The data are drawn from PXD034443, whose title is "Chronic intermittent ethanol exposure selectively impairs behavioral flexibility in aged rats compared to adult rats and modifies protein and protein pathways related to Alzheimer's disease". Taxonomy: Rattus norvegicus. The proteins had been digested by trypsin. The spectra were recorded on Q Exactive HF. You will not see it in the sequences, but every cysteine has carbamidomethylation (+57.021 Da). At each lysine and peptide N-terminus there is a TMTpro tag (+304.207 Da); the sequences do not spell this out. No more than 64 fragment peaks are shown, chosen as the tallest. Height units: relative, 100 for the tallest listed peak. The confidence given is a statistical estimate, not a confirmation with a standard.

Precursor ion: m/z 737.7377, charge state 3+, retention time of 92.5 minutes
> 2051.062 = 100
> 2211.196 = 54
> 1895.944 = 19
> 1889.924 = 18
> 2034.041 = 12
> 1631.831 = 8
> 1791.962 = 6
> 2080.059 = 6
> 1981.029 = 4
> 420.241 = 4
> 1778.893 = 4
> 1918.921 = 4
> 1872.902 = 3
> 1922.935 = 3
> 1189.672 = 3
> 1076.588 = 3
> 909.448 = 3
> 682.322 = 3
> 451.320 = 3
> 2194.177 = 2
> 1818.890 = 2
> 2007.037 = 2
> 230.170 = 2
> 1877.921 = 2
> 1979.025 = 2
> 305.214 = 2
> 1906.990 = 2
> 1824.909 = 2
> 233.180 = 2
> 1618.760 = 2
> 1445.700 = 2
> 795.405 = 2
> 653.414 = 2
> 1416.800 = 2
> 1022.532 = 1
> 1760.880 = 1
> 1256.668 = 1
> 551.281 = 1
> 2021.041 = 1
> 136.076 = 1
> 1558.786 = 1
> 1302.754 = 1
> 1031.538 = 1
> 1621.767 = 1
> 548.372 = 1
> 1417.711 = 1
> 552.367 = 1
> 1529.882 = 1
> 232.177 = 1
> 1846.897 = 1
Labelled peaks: no ion series assigned
Best candidate: unassigned
Neutral mass: 2210.191 Da